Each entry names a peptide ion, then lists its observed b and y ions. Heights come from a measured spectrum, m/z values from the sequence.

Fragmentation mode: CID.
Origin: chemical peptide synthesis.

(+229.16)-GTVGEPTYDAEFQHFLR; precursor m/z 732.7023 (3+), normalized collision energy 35
287.192 (int. 3) (b1)
288.203 (int. 6) (y2)
424.232 (int. 6) (y6^2)
435.271 (int. 14) (y3)
487.308 (int. 9) (b3)
488.754 (int. 6) (y7^2)
524.272 (int. 17) (y8^2)
544.329 (int. 11) (b4)
572.330 (int. 31) (y4)
581.786 (int. 6) (y9^2)
663.317 (int. 17) (y10^2)
673.372 (int. 74) (b5)
700.389 (int. 100) (y5)
713.841 (int. 29) (y11^2)
762.367 (int. 26) (y12^2)
770.425 (int. 3) (b6)
847.457 (int. 31) (y6)
855.400 (int. 6) (y14^2)
871.472 (int. 29) (b7)
881.418 (int. 14) (b14^2)
954.952 (int. 14) (b15^2)
955.458 (int. 3) (y16^2)
976.500 (int. 20) (y7)
1011.494 (int. 34) (b16^2)
1034.536 (int. 9) (b8)
1047.537 (int. 14) (y8)
1149.562 (int. 14) (b9)
1162.564 (int. 20) (y9)
1220.600 (int. 3) (b10)
1325.627 (int. 6) (y10)
1349.642 (int. 6) (b11)

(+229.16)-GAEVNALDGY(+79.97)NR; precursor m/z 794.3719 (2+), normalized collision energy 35
287.192 (int. 3) (b1)
358.229 (int. 7) (b2)
487.271 (int. 17) (b3)
532.192 (int. 1) (y3)
586.340 (int. 12) (b4)
589.213 (int. 95) (y4)
651.280 (int. 2) (y11^2)
700.383 (int. 14) (b5)
704.240 (int. 10) (y5)
771.420 (int. 41) (b6)
817.324 (int. 6) (y6)
884.504 (int. 17) (b7)
888.361 (int. 7) (y7)
999.531 (int. 100) (b8)
1002.404 (int. 10) (y8)
1056.552 (int. 3) (b9)
1101.472 (int. 11) (y9)
1230.515 (int. 3) (y10)
1299.582 (int. 3) (b10)
1301.552 (int. 2) (y11)
1413.625 (int. 7) (b11)

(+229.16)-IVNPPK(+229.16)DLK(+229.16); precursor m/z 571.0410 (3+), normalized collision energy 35
188.642 (int. 3) (y1^2)
343.254 (int. 46) (b1)
376.276 (int. 18) (y1)
442.323 (int. 36) (b2)
481.326 (int. 5) (y4^2)
489.360 (int. 90) (y2)
529.852 (int. 26) (y5^2)
554.368 (int. 18) (b6^2)
556.366 (int. 83) (b3)
578.379 (int. 89) (y6^2)
604.387 (int. 13) (y3)
611.882 (int. 80) (b7^2)
635.400 (int. 69) (y7^2)
653.418 (int. 3) (b4)
668.424 (int. 17) (b8^2)
684.934 (int. 100) (y8^2)
961.645 (int. 3) (y4)
1058.697 (int. 6) (y5)
1155.750 (int. 6) (y6)

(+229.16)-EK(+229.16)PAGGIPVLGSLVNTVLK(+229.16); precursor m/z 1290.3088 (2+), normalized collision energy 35
376.276 (int. 7) (y1)
489.360 (int. 12) (y2)
588.428 (int. 7) (y3)
654.408 (int. 5) (b9^2)
689.476 (int. 8) (y4)
710.950 (int. 3) (b10^2)
716.471 (int. 32) (b2)
739.461 (int. 3) (b11^2)
782.977 (int. 5) (b12^2)
803.519 (int. 14) (y5)
813.523 (int. 2) (b3)
884.051 (int. 1) (y16^2)
884.561 (int. 9) (b4)
889.053 (int. 5) (b14^2)
902.587 (int. 8) (y6)
932.577 (int. 3) (y17^2)
941.582 (int. 6) (b5)
946.074 (int. 7) (b15^2)
996.598 (int. 5) (b16^2)
998.604 (int. 25) (b6)
1015.671 (int. 5) (y7)
1046.133 (int. 3) (b17^2)
1102.703 (int. 15) (y8)
1111.688 (int. 100) (b7)
1159.725 (int. 18) (y9)
1208.740 (int. 2) (b8)
1272.809 (int. 11) (y10)
1307.809 (int. 12) (b9)
1371.877 (int. 2) (y11)
1420.893 (int. 15) (b10)
1468.930 (int. 68) (y12)
1477.914 (int. 5) (b11)
1564.946 (int. 5) (b12)
1582.014 (int. 4) (y13)
1639.036 (int. 4) (y14)
1678.030 (int. 8) (b13)
1696.057 (int. 9) (y15)
1767.094 (int. 2) (y16)
1777.099 (int. 12) (b14)
1864.147 (int. 33) (y17)
1891.142 (int. 6) (b15)
1992.189 (int. 3) (b16)

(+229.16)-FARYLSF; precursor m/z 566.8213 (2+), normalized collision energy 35
166.086 (int. 8) (y1)
253.118 (int. 29) (y2)
343.187 (int. 3) (y5^2)
366.202 (int. 2) (y3)
377.239 (int. 13) (b1)
384.224 (int. 21) (b4^2)
440.766 (int. 38) (b5^2)
448.276 (int. 19) (b2)
484.282 (int. 100) (b6^2)
529.266 (int. 6) (y4)
604.377 (int. 7) (b3)
685.367 (int. 8) (y5)
756.404 (int. 25) (y6)
767.440 (int. 9) (b4)
880.524 (int. 11) (b5)
967.556 (int. 5) (b6)

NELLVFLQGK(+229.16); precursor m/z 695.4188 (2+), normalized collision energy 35
244.093 (int. 6) (b2)
357.177 (int. 28) (b3)
376.276 (int. 23) (y1)
411.258 (int. 2) (y5^2)
433.297 (int. 100) (y2)
470.261 (int. 26) (b4)
517.334 (int. 2) (y7^2)
561.356 (int. 69) (y3)
569.329 (int. 32) (b5)
573.876 (int. 5) (y8^2)
638.397 (int. 2) (y9^2)
674.440 (int. 47) (y4)
716.398 (int. 18) (b6)
821.508 (int. 90) (y5)
829.482 (int. 25) (b7)
920.577 (int. 38) (y6)
957.540 (int. 27) (b8)
1014.562 (int. 11) (b9)
1033.661 (int. 12) (y7)
1146.745 (int. 1) (y8)

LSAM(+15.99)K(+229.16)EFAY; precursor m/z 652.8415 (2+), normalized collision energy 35
253.118 (int. 4) (y2)
388.731 (int. 3) (b5^2)
400.187 (int. 4) (y3)
419.196 (int. 2) (b4)
443.747 (int. 1) (y5^2)
453.252 (int. 7) (b6^2)
517.265 (int. 10) (y6^2)
526.786 (int. 42) (b7^2)
529.229 (int. 4) (y4)
552.784 (int. 39) (y7^2)
562.305 (int. 100) (b8^2)
596.299 (int. 5) (y8^2)
776.454 (int. 8) (b5)
886.487 (int. 5) (y5)
905.496 (int. 12) (b6)
1033.523 (int. 2) (y6)
1052.565 (int. 3) (b7)
1104.560 (int. 1) (y7)

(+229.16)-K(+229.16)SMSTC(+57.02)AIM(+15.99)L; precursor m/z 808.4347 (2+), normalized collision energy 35
279.137 (int. 3) (y2)
392.221 (int. 1) (y3)
577.309 (int. 6) (b6^2)
587.428 (int. 3) (b1)
612.828 (int. 56) (b7^2)
669.370 (int. 100) (b8^2)
742.887 (int. 62) (b9^2)
892.533 (int. 1) (b4)
993.580 (int. 3) (b5)
1153.611 (int. 3) (b6)
1224.648 (int. 6) (b7)
1337.732 (int. 10) (b8)

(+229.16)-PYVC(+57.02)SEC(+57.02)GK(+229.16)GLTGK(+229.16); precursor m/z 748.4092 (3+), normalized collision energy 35
376.276 (int. 37) (y1)
433.297 (int. 26) (y2)
490.286 (int. 47) (b2)
531.358 (int. 11) (y6^2)
534.345 (int. 79) (y3)
559.869 (int. 95) (y7^2)
589.355 (int. 58) (b3)
639.884 (int. 100) (y8^2)
647.429 (int. 21) (y4)
704.450 (int. 84) (y5)
770.389 (int. 68) (b9^2)
798.899 (int. 47) (b10^2)
827.936 (int. 100) (y11^2)
836.417 (int. 5) (b5)
855.441 (int. 84) (b11^2)
877.471 (int. 63) (y12^2)
905.965 (int. 21) (b12^2)
934.476 (int. 21) (b13^2)
959.002 (int. 16) (y13^2)
965.460 (int. 37) (b6)
1118.730 (int. 11) (y7)
1125.491 (int. 11) (b7)
1278.760 (int. 5) (y8)
1654.866 (int. 5) (y11)

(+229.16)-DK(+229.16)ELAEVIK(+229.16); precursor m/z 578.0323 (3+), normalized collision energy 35
345.197 (int. 12) (b1)
351.731 (int. 2) (b2^2)
376.276 (int. 23) (y1)
416.252 (int. 29) (b3^2)
472.794 (int. 22) (b4^2)
489.360 (int. 30) (y2)
508.313 (int. 54) (b5^2)
572.834 (int. 19) (b6^2)
588.428 (int. 16) (y3)
622.369 (int. 51) (b7^2)
678.911 (int. 17) (b8^2)
694.450 (int. 26) (y8^2)
717.471 (int. 14) (y4)
788.508 (int. 100) (y5)
831.498 (int. 1) (b3)
901.592 (int. 6) (y6)
944.582 (int. 1) (b4)
1015.619 (int. 2) (b5)
1030.635 (int. 1) (y7)
1144.661 (int. 2) (b6)
1243.730 (int. 2) (b7)

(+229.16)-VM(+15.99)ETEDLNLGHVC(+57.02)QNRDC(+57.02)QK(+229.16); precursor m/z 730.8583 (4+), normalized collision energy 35
376.276 (int. 2) (y1)
476.274 (int. 2) (b2)
504.334 (int. 1) (y2)
525.272 (int. 12) (y6^2)
544.263 (int. 6) (y11^3)
581.958 (int. 5) (y12^3)
605.317 (int. 2) (b3)
619.972 (int. 3) (y13^3)
657.667 (int. 18) (y14^3)
664.365 (int. 3) (y3)
669.316 (int. 14) (y8^2)
696.009 (int. 5) (y15^3)
706.364 (int. 6) (b4)
714.680 (int. 100) (b16^3)
718.850 (int. 17) (y9^2)
742.866 (int. 4) (b11^2)
753.023 (int. 2) (b17^3)
779.392 (int. 1) (y4)
787.380 (int. 13) (y10^2)
792.400 (int. 2) (b12^2)
815.891 (int. 29) (y11^2)
835.407 (int. 2) (b5)
864.732 (int. 1) (y19^3)
872.416 (int. 5) (b13^2)
929.454 (int. 2) (y13^2)
950.434 (int. 9) (b6)
985.996 (int. 2) (y14^2)
1063.518 (int. 2) (b7)
1177.594 (int. 4) (y7)
1290.645 (int. 2) (b9)
1347.666 (int. 2) (b10)

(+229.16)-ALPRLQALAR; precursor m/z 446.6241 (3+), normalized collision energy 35
175.119 (int. 15) (y1)
246.156 (int. 4) (y2)
301.207 (int. 4) (b1)
334.226 (int. 24) (b4^2)
336.214 (int. 2) (y6^2)
359.240 (int. 12) (y3)
390.768 (int. 3) (b5^2)
414.291 (int. 32) (b2)
430.277 (int. 34) (y4)
454.798 (int. 11) (b6^2)
462.791 (int. 6) (y8^2)
490.316 (int. 23) (b7^2)
511.344 (int. 2) (b3)
519.333 (int. 7) (y9^2)
546.858 (int. 69) (b8^2)
558.336 (int. 16) (y5)
582.377 (int. 100) (b9^2)
671.420 (int. 17) (y6)